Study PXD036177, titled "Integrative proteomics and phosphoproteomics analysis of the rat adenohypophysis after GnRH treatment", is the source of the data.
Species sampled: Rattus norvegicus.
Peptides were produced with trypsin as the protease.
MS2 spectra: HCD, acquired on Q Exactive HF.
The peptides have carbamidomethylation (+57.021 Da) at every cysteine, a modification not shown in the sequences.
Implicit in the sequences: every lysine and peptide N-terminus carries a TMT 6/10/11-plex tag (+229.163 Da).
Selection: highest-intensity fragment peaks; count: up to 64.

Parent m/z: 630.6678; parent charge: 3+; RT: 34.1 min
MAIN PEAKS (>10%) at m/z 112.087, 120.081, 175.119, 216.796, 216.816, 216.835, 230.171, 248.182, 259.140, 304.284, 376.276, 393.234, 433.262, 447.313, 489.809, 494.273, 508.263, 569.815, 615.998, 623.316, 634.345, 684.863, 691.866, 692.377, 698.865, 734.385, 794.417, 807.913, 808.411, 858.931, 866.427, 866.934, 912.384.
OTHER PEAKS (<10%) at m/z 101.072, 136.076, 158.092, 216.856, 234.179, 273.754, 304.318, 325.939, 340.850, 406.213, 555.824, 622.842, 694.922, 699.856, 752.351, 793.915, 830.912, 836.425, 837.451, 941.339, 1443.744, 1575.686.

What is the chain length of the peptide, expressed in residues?
It has 11 residues.

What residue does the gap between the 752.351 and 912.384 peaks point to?
The distance between the peaks is 160.033, which fits the residue mass of cysteine (C) with carbamidomethylation, 160.031.

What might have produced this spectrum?
YDKICEEAFTR (high, 99%)

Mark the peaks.
112.09: imm R-NH3, 120.08: imm F, 136.08: imm Y, 158.09: y1-NH3, 175.12: y1, 230.17: tag ion, 259.14: y2-NH3, 393.23: b1, 406.21: y3-NH3, 433.26: b3^2, 489.81: b4^2, 494.27: y4, 508.26: b2, 569.82: b5^2, 623.32: y5, 634.35: b6^2, 691.87: y9^2, 698.87: b7^2, 734.39: b8^2, 752.35: y6, 807.91: b9^2, 808.41: b9^2+i, 912.38: y7

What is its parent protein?
2-oxoglutarate dehydrogenase complex component E1 (Ogdh, Q5XI78), residues 562 to 572; the same sequence is also encoded elsewhere (other genes: 1).

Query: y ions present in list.
y1, y4, y5, y6, y7 and y9.

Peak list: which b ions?
b1, b2, b3, b4, b5, b6, b7, b8 and b9.

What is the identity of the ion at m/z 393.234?
The peak at m/z 393.234 belongs to b1, i.e. the first residue (Y), charge 1+.